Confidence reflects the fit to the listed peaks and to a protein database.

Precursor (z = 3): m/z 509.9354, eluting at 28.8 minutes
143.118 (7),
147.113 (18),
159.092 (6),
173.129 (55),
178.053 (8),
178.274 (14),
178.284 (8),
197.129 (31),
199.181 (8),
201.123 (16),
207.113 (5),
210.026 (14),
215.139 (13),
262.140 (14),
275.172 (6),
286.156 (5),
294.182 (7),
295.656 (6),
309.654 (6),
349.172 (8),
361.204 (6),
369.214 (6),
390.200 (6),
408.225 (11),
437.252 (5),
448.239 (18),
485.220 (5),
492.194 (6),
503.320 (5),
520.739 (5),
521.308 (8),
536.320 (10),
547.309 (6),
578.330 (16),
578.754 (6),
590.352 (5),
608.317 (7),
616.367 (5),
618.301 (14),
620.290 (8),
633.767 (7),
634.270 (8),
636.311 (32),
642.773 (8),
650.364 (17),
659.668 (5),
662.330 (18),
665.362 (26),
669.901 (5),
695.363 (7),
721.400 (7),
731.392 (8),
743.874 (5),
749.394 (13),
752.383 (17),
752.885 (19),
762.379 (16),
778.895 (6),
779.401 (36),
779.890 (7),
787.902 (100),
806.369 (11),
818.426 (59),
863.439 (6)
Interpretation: YRQSTLNSGLNFK
How sure: high, 99%
Also possible: none
Mods: none
Elemental formula: C67H106N20O21
Calculated mass: 1526.7841 Da
Intensity explained: 26%
Bond coverage: 8 of 12
Order not fixed by the main ion series: Y1-T5
Fragment ions:
147.113 → y1
294.182 → y2
309.654 → b5-H2O++
408.225 → y3
521.308 → y4
578.330 → y5
608.317 → a5
618.301 → b5-H2O
636.311 → b5
665.362 → y6
721.400 → a6
749.394 → b6
762.379 → y7-NH3
779.401 → y7
863.439 → b7
Apparently also in the isolation window: TVSDLIDQK/2 at m/z 509.77, with b2 201.123, y2 275.172, y3 390.200, y5 616.367, y6 731.392, y7 818.426

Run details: Species in the dataset: Homo sapiens and Mus musculus. Conditions of this sample: genotype: JMJD5 catalytically dead mutant. The proteins had been digested by trypsin. Precursors were fragmented using HCD; instrument: Orbitrap Fusion Lumos.